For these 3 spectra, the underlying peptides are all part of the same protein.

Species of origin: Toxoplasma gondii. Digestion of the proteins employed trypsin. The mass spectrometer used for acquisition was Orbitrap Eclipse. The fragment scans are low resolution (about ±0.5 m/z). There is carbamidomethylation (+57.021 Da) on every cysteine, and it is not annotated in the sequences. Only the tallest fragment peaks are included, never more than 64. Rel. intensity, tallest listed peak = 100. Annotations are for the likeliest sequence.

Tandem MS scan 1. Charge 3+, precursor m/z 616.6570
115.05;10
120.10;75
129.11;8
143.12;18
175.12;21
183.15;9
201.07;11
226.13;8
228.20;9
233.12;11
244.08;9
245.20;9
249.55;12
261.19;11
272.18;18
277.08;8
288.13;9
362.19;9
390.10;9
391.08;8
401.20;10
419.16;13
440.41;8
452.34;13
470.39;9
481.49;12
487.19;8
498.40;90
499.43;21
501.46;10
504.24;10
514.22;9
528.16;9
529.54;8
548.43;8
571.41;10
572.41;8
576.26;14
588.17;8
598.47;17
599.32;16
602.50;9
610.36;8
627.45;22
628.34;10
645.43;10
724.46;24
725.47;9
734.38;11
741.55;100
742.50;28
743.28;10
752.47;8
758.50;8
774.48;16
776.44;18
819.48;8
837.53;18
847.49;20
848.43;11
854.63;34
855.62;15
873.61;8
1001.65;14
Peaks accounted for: y1 (175.12); y2 (288.13); y4 (498.40); y5 (627.45); y6 (741.55); y7 (854.63); y8 (1001.65); y8²⁺ (501.46); b2 (143.12); b3 (272.18); b4 (419.16); b7 (776.44); b8 (847.49); y5-NH3 (610.36); b7-H2O (758.50); b11-H2O²⁺ (602.50); a2 (115.05); b4-H2O or y3 (401.20); b13²⁺ or y6-NH3 (724.46); b15²⁺ or y7-NH3 (837.53); F immonium (120.10); y4 iso1 (499.43); y5 iso1 (628.34); y6 iso1 (742.50); b8 iso1 (848.43); y7 iso1 (855.62)
Rank 1: AAEFLEDAFLNEPLLR
Estimated confidence: 0.99

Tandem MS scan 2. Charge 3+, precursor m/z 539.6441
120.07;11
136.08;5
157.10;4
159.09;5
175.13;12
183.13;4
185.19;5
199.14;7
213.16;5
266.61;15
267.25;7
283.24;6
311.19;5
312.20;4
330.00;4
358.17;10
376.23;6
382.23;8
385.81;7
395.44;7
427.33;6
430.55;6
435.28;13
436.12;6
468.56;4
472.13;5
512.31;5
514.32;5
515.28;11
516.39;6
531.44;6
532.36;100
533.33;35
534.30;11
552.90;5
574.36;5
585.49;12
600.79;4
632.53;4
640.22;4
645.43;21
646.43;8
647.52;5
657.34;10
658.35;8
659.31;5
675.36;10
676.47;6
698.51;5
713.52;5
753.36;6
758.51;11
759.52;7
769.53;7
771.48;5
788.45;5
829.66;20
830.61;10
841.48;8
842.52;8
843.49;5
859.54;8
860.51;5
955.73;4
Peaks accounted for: y1 (175.13); y3 (435.28); y4 (532.36); y4²⁺ (266.61); y5 (645.43); y6 (758.51); y7 (829.66); b5 (574.36); b6 (675.36); b7 (788.45); b8 (859.54); y4-NH3 (515.28); b3-NH3 (358.17); b6-H2O (657.34); b7-NH3 (771.48); b8-H2O (841.48); b8-NH3 (842.52); F immonium (120.07); Y immonium (136.08); y4 iso1 (533.33); y5 iso1 (646.43); y6 iso1 (759.52); y7 iso1 (830.61); b8-NH3 iso1 (843.49); b8 iso1 (860.51)
Rank 1: QFVAQTLALLPPYR
Estimated confidence: 0.99

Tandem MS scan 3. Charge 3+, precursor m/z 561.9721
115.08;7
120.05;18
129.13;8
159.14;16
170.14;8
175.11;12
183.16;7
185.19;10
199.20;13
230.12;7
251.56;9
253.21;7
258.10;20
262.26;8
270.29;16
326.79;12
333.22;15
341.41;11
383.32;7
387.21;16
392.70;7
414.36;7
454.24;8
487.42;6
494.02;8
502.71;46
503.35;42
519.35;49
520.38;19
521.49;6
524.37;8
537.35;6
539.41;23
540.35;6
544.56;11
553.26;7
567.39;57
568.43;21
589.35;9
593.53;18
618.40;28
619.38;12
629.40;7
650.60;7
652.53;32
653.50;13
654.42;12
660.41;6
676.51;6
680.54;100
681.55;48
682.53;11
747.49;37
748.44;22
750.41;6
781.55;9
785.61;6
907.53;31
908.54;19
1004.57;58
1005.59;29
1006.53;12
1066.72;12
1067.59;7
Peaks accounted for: y1 (175.11); y2 (262.26); y3 (333.22); y4 (519.35); y5 (618.40); y6 (747.49); y7 (907.53); y8 (1004.57); y8²⁺ (502.71); y13³⁺ (524.37); b2 (270.29); b5 (567.39); b6 (680.54); b9 (1066.72); b11²⁺ (676.51); y8-H2O²⁺ (494.02); y11-H2O²⁺ (650.60); b2-NH3 (253.21); a5 (539.41); a6 (652.53); y7²⁺ or b4 (454.24); W immonium (159.14); y4 iso1 (520.38); b5 iso1 (568.43); y5 iso1 (619.38); b6 iso1 (681.55); y6 iso1 (748.44); y7 iso1 (908.54); y8 iso1 (1005.59); b9 iso1 (1067.59)
Rank 1: LRPSLLPCEVWASR
Estimated confidence: 0.99

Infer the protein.
Adaptin n terminal region domain-containing protein (TGME49_221940, S8GJK1).

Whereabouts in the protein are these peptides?
LRPSLLPCEVWASR (182-195), AAEFLEDAFLNEPLLR (626-641), QFVAQTLALLPPYR (760-773).

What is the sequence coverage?
The peptides include 44 of the 1348 residues of the protein (3%).